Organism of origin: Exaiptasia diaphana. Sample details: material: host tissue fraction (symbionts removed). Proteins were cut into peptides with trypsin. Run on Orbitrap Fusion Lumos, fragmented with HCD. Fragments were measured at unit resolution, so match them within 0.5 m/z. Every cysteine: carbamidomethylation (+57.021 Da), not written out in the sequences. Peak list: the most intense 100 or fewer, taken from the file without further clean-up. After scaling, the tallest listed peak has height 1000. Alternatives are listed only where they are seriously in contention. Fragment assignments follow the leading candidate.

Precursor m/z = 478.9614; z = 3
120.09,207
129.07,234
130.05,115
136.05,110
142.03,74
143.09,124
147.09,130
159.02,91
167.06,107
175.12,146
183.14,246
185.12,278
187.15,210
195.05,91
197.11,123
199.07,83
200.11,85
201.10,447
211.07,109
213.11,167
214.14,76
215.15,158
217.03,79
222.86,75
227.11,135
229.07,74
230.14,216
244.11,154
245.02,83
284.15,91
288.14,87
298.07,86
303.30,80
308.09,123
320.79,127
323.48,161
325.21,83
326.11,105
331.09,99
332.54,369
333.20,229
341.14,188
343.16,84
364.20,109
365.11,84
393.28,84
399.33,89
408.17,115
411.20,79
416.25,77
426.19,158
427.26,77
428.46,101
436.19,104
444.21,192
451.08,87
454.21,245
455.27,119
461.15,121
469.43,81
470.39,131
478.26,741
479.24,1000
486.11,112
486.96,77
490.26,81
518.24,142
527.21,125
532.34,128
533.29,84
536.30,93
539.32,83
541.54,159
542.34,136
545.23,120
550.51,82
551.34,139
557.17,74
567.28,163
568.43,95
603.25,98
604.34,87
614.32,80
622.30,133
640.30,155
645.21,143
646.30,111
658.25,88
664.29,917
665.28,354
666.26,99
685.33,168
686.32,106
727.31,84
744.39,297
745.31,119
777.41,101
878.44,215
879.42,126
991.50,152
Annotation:
* 664.29 = y6
* 332.54 = y6++
* 665.28 = y6 isotope
* 454.21 = y4
* 129.07 = y1-H2O
* 878.44 = y8
* 444.21 = b4
* 341.14 = y3
* 567.28 = y5
* 215.15 = b2
* 991.50 = y9
* 147.09 = y1
* 879.42 = y8 isotope
* 197.11 = b2-H2O
* 436.19 = y4-H2O
* 777.41 = y7
* 284.15 = y2
* 658.25 = b6
* 288.14 = a3
* 298.07 = b3-H2O
Sequence: ITTQITIPIIGHK
ID confidence: very strong, 99%
Calculated mass: 1433.8606 Da
Error: +1.2 ppm
Intensity explained: 27%
Bonds covered: 10 of 12
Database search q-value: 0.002
Protein: Uncharacterized protein (A0A913XGR2)
Residues whose order the peaks leave open: I1-T2, T3-Q4